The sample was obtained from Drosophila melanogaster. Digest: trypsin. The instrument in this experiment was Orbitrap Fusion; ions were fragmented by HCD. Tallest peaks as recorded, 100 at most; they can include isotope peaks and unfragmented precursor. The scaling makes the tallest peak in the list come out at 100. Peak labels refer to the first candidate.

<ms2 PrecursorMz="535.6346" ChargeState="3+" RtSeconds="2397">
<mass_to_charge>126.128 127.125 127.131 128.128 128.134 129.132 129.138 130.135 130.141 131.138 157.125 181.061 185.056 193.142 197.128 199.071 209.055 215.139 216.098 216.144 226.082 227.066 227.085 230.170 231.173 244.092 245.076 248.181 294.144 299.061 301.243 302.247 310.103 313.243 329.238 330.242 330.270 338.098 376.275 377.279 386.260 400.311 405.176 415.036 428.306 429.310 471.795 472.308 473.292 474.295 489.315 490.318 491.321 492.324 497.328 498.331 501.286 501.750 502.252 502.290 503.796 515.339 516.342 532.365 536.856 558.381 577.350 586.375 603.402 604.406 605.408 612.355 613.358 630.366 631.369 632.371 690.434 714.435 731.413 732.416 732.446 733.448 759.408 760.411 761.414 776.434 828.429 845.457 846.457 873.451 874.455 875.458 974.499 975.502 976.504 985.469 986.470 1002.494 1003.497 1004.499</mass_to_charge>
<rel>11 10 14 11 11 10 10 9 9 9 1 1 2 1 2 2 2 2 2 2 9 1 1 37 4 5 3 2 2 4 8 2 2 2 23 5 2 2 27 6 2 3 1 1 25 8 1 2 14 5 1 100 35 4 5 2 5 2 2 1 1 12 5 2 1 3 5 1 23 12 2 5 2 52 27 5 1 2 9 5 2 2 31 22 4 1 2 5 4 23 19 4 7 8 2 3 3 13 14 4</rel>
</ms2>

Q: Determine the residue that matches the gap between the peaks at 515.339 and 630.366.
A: Peak-to-peak difference 115.027; matches aspartate (D), residue mass 115.027.

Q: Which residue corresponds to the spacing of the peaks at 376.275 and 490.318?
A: The gap equals 114.043 and corresponds to asparagine (N), which has a residue mass of 114.043.

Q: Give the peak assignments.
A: 376.275 -> y1 +K[+229.1629], 490.318 -> y2 +N, 603.402 -> y3 +I, 732.446 -> y4 +E, 329.238 -> b1 +[+229.1629]-V, 428.306 -> b2 +V, 515.339 -> b3 +S, 630.366 -> b4 +D, 759.408 -> b5 +E, 873.451 -> b6 +N, 1002.494 -> b7 +E, 472.308 -> y2-H2O, 473.292 -> y2-NH3, 586.375 -> y3-NH3, 714.435 -> y4-H2O, 497.328 -> b3-H2O, 612.355 -> b4-H2O, 985.469 -> b7-NH3, 301.243 -> a1, 400.311 -> a2, 731.413 -> a5, 845.457 -> a6, 974.499 -> a7, 216.098 -> internal-EN-CO, 226.082 -> internal-EN-H2O, 227.066 -> internal-DE-H2O, 244.092 -> internal-EN, 245.076 -> internal-DE, 230.170 -> whole tag, 126.128 -> reporter, 127.125 -> reporter, 127.131 -> reporter, 128.128 -> reporter, 128.134 -> reporter, 129.132 -> reporter, 129.138 -> reporter, 130.135 -> reporter, 130.141 -> reporter, 131.138 -> reporter, 227.085 -> internal-EN-H2O+i, 231.173 -> whole tag+i, 302.247 -> a1+i, 330.242 -> b1+i, 377.279 -> y1+i, 429.310 -> b2+i, 474.295 -> y2-NH3+i, 491.321 -> y2+i, 492.324 -> y2+2i, 498.331 -> b3-H2O+i, 516.342 -> b3+i, 604.406 -> y3+i, 605.408 -> y3+2i, 613.358 -> b4-H2O+i, 631.369 -> b4+i, 632.371 -> b4+2i, 732.416 -> a5+i, 733.448 -> y4+i, 760.411 -> b5+i, 761.414 -> b5+2i, 846.457 -> a6+i, 874.455 -> b6+i, 875.458 -> b6+2i, 975.502 -> a7+i, 976.504 -> a7+2i, 986.470 -> b7-NH3+i, 1003.497 -> b7+i, 1004.499 -> b7+2i

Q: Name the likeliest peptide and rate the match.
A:
1. [+229.1629]-VVSDENEINK[+229.1629] (99%)

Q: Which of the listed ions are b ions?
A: b1, b2, b3, b4, b5, b6 and b7.

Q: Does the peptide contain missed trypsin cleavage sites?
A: No.